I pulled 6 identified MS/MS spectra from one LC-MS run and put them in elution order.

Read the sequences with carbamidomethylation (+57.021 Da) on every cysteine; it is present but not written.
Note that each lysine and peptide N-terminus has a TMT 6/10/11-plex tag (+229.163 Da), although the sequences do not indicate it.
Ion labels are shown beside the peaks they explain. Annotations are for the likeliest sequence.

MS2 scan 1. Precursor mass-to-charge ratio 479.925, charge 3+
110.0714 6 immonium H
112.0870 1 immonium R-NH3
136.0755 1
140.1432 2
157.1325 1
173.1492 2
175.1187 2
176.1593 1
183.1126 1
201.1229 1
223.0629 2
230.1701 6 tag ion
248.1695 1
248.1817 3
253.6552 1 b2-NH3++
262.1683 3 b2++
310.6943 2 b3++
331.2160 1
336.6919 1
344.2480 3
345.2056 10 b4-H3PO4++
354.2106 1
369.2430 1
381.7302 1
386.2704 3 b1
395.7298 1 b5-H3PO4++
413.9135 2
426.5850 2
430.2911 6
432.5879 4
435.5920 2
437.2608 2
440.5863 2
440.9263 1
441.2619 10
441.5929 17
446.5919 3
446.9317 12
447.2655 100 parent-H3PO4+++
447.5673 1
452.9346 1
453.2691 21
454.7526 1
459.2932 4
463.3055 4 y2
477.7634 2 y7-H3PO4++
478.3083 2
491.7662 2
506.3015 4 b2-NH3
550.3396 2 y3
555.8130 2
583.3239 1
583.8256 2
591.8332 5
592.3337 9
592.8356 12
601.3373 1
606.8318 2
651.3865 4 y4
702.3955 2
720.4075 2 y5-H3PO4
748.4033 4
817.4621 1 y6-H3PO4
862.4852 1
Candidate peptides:
  RHPS[Phospho]TSSK (0.95)
Monoisotopic mass: 1436.7543 Da
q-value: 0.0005
Residues the ladder does not order: S7-K8

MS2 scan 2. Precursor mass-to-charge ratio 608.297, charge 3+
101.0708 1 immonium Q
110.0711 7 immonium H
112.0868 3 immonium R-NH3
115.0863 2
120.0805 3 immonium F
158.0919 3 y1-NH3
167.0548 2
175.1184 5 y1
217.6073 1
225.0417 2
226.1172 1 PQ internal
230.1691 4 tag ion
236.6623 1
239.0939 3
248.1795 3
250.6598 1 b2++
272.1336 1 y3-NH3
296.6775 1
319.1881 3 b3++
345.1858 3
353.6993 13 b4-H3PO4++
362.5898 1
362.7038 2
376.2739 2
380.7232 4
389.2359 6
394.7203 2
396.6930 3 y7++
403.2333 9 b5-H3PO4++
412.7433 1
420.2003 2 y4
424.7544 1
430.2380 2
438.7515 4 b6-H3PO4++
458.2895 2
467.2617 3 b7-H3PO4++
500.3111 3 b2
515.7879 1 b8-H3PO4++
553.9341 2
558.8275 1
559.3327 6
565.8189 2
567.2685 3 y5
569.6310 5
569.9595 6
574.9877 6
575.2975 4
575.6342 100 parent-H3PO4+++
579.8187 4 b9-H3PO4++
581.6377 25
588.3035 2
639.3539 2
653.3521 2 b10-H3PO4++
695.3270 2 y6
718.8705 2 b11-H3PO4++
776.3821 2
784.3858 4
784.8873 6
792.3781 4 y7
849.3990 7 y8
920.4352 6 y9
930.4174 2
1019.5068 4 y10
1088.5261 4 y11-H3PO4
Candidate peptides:
  NRHS[Phospho]VAGPQFMGGR (0.99)
Monoisotopic mass: 1821.8661 Da
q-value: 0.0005
Residues the ladder does not order: N1-R2, M11-G13

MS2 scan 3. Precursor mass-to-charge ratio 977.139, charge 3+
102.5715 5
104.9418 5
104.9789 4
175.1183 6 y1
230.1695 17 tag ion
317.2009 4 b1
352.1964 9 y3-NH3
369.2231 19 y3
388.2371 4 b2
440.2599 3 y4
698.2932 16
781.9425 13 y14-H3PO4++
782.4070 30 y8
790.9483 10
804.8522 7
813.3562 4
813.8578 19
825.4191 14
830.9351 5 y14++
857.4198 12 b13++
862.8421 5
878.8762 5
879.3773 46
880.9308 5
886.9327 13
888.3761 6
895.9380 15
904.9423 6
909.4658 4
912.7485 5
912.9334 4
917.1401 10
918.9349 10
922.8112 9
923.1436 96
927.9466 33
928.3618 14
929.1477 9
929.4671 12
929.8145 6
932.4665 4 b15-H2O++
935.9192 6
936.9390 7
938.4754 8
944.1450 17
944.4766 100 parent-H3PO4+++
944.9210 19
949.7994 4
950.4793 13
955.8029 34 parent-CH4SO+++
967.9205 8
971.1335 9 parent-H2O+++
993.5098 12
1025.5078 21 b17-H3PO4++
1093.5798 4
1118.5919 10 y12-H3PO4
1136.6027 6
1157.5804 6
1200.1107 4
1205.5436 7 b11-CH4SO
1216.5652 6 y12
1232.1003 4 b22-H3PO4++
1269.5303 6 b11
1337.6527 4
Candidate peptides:
  SAM[Oxidation]SAGSTESDSKPAVS[Phospho]PSSAAPPR (0.90)
Monoisotopic mass: 2928.3942 Da
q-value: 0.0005
Residues the ladder does not order: M3-D11, S12-K13, P14-S17, P18-A21

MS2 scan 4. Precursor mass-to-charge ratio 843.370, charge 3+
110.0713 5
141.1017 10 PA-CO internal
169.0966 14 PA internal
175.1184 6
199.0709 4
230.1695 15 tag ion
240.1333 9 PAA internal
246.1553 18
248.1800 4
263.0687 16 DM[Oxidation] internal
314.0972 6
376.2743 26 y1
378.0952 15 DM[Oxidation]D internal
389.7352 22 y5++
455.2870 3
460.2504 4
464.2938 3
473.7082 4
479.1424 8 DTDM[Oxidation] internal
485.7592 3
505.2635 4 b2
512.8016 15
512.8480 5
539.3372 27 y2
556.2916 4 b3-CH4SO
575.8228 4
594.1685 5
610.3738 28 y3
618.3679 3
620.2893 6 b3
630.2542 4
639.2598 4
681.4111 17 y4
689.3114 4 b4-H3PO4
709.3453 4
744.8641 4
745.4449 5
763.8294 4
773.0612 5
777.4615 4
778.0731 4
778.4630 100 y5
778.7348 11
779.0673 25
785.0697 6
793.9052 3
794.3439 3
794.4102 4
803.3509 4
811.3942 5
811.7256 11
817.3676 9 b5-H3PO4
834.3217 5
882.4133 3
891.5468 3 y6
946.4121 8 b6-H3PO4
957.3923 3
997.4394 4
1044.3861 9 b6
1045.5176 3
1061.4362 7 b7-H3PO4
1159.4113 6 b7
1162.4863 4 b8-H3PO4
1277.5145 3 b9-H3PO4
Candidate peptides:
  M[Oxidation]QDS[Phospho]QEDTDM[Oxidation]DLPAAYK (0.99)
Monoisotopic mass: 2527.0901 Da
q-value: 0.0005
Residues the ladder does not order: M1-Q2, S4-E6, T8-D11

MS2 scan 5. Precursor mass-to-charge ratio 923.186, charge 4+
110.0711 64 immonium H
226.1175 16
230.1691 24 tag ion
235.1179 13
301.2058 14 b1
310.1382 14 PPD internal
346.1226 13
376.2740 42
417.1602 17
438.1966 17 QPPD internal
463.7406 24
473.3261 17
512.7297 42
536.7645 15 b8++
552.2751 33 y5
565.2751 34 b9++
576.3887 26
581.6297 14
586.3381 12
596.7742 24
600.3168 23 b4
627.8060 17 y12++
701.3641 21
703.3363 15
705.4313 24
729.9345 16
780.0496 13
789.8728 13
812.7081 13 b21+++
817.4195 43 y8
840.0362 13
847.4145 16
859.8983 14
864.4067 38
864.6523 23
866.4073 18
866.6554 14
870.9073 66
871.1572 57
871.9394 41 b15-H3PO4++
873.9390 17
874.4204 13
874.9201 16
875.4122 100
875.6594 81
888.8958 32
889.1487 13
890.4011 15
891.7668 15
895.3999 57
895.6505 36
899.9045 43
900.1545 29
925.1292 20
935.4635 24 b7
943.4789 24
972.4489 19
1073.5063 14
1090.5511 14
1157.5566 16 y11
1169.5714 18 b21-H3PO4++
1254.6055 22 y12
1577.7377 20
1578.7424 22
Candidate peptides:
  APSDSFTHGPPPRPS[Phospho]PPGSEQPPDQPPAPHDAI (0.85)
Monoisotopic mass: 3688.7150 Da
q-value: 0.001
Residues the ladder does not order: P2-D4, S5-T7, P10-Q21, P23-Q25, P26-A28, P29-I33

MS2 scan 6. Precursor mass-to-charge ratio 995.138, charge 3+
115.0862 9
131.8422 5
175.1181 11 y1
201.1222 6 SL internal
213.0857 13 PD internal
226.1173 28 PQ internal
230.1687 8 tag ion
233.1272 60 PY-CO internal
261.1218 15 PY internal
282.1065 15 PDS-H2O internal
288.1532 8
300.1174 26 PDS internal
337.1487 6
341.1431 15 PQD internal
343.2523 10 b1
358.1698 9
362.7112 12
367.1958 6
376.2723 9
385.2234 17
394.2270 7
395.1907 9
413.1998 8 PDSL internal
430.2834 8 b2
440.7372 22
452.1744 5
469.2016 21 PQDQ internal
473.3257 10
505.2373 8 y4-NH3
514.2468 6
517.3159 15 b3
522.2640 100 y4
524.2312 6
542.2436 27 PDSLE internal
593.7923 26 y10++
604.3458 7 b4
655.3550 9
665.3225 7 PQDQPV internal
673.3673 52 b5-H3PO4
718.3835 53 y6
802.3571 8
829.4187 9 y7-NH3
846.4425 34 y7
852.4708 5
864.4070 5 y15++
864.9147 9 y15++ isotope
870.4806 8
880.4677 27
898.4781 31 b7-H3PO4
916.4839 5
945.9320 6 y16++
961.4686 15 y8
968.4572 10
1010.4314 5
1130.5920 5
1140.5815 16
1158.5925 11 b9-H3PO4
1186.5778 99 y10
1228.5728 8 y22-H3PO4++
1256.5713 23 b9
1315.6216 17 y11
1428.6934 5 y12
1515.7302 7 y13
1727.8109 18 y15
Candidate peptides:
  ISSSS[Phospho]PQPYPDSLEPQDQPVPSYR (0.98)
Monoisotopic mass: 2982.3851 Da
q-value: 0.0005
Residues the ladder does not order: S5-P8, P10-D11, P15-Q16, P19-V20, P21-Y23

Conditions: Organism of origin: Danio rerio. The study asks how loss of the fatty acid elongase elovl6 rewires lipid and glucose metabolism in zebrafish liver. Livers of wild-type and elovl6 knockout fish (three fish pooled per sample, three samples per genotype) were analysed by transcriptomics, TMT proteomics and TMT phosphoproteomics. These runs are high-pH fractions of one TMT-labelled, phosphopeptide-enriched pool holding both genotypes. Conditions of this sample: material: liver; extract: IMAC phosphopeptide enrichment; tmt mix: wild type and elovl6 knockout livers. Proteolysis was carried out with trypsin. The instrument was Q Exactive Plus, and the fragmentation method was HCD.